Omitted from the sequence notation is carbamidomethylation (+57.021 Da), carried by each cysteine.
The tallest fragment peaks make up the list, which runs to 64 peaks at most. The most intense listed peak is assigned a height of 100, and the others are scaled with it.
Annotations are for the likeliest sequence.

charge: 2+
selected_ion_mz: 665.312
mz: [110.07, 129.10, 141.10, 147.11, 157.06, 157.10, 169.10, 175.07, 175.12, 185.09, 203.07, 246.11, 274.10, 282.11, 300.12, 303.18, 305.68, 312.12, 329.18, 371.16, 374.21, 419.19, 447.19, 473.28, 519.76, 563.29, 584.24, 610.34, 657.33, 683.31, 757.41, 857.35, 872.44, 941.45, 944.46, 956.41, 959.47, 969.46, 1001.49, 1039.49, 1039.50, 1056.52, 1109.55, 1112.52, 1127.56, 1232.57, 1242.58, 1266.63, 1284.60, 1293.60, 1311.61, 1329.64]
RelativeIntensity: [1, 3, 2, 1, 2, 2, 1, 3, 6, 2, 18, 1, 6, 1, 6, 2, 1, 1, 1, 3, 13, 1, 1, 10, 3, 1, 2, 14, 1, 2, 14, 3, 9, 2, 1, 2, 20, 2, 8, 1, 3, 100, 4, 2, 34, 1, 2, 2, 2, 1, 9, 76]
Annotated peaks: 175.12 = y1, 303.18 = y2, 374.21 = y3, 473.28 = y4, 610.34 = y5, 757.41 = y6, 872.44 = y7, 959.47 = y8, 1056.52 = y9, 1127.56 = y10, 1242.58 = y11, 203.07 = b2, 274.10 = b3, 371.16 = b4, 857.35 = b8, 956.41 = b9, 941.45 = y8-H2O, 1039.49 = y9-NH3, 519.76 = y9-H2O++, 1109.55 = y10-H2O, 175.07 = a2, 246.11 = a3, 141.10 = internal AP-CO, 157.10 = internal PS-CO, 169.10 = internal AP, 185.09 = internal PS, 282.11 = internal PSD-H2O, 300.12 = internal PSD, 447.19 = internal PSDF, 584.24 = internal PSDFH, 683.31 = internal PSDFHV, 110.07 = immonium H
Top hit: SDAPSDFHVAQR - confident
Chemical formula: C56H84N18O20
Bond coverage: 11 of 11
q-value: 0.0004
Measured neutral mass: 1328.609 Da

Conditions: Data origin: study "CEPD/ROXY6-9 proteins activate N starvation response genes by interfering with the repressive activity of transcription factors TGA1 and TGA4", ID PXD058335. Sample organism: Arabidopsis thaliana. The sample: strain: Col-0; material: root; treatment: biotin 150 µM, 1 h; extract: streptavidin pull-down of biotinylated proteins. Protease used: trypsin. The measurements were made on Q Exactive HF. Fragment m/z values are singly charged equivalents where a charge could be assigned, and as recorded otherwise.